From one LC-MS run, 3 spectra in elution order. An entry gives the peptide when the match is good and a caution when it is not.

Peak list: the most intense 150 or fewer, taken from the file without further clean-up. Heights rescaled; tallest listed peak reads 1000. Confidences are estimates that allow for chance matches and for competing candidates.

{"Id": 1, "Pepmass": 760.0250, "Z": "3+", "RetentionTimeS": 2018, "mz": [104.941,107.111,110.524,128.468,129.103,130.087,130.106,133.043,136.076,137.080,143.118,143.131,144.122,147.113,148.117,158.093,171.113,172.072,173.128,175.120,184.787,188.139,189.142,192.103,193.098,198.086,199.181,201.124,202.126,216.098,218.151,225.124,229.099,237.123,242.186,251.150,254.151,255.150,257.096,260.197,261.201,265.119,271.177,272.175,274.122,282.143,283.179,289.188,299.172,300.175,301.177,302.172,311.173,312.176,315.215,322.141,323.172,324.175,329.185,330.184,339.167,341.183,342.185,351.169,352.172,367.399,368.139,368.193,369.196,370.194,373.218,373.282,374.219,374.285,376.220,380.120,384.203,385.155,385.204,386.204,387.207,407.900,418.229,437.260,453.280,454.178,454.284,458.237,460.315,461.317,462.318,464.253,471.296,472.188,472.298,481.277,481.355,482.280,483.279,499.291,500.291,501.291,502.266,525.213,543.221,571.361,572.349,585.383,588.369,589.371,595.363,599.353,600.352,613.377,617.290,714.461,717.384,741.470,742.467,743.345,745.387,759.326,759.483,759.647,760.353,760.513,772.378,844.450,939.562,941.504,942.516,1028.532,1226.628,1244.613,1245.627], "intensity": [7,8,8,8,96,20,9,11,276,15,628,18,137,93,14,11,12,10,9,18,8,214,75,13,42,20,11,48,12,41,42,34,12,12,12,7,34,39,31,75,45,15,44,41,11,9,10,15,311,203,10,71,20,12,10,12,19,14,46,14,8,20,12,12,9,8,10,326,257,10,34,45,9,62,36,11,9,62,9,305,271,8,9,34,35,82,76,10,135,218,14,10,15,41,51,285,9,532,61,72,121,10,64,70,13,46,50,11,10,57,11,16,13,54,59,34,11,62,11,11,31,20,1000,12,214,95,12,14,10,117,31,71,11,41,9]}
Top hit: LGYTGENGGGQSESPVKDETPR
Confidence in the match: secure
Next best: none close
Modified residues: none
Interpreted peaks: 136.08 Imm-Y | 137.08 Imm-Y isotope | 143.12 a_2 | 144.12 a_2 isotope | 158.09 y_1-NH3 | 171.11 b_2 | 172.07 internal-GGG | 175.12 y_1 | 255.15 y_2-NH3 | 272.18 y_2 | 322.14 internal-GYT | 373.22 y_3 | 374.22 y_3 isotope | 502.27 y_4 | 617.29 y_5 | 745.39 y_6 | 772.38 y_15 2+ | 844.45 y_7 | 941.50 y_8 | 942.52 y_8 isotope | 1028.53 y_9 | 1226.63 y_11-H2O | 1244.61 y_11

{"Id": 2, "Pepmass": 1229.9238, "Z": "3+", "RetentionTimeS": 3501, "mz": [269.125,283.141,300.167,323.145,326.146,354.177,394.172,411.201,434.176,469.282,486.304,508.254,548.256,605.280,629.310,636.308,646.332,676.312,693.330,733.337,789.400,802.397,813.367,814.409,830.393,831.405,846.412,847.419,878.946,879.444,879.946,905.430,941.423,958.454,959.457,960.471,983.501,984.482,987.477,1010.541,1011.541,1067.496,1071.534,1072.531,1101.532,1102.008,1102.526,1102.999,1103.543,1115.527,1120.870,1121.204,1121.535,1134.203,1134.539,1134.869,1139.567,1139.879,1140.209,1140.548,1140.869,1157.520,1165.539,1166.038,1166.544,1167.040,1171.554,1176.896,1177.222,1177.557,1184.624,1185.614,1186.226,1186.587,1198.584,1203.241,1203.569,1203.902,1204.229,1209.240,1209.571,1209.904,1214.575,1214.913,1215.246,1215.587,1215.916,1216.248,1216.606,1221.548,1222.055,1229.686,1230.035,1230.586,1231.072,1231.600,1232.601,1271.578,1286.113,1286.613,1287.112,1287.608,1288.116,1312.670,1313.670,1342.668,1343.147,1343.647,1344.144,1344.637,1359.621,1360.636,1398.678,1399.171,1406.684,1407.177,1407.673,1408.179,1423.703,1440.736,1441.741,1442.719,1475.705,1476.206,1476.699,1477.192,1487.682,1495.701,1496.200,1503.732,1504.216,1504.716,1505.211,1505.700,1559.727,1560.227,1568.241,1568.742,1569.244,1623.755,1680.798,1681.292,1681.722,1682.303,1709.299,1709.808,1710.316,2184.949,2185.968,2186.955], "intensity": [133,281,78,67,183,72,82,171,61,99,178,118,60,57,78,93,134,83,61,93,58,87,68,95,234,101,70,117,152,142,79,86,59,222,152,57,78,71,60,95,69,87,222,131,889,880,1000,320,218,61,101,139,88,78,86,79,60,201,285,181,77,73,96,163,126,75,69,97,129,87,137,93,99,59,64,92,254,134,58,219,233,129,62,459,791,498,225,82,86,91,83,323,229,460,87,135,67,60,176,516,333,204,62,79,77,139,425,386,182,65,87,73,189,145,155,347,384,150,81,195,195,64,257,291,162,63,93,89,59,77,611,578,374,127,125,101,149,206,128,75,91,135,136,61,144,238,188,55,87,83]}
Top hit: none found

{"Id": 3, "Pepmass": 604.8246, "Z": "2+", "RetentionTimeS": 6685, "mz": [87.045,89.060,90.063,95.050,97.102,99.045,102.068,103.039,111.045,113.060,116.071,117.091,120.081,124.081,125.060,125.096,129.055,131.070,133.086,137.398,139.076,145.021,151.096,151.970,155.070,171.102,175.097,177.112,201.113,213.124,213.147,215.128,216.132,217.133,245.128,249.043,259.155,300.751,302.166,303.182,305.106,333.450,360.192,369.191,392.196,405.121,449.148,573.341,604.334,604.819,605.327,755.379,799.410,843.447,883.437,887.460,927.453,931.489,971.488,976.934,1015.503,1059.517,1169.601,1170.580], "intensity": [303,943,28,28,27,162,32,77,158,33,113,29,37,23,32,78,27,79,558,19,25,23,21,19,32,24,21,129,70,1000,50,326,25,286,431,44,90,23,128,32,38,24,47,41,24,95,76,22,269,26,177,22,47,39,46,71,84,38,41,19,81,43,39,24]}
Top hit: unassigned

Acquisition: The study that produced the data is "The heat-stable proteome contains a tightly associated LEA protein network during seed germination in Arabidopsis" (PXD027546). Species sampled: Arabidopsis thaliana. Heat-stable protein fraction (95 °C, 10 min); filter-aided urea digestion with trypsin/Lys-C; C18 desalting; nanoLC on a PepMap C18 25 cm column with a 120 min gradient; Q Exactive HF, data-dependent top-10 positive-mode acquisition. Recorded for this sample: strain: Col-0; genotype: wild type; extract: heat-stable protein fraction. Digestion: trypsin. MS instrument: Q Exactive HF | fragmentation: HCD.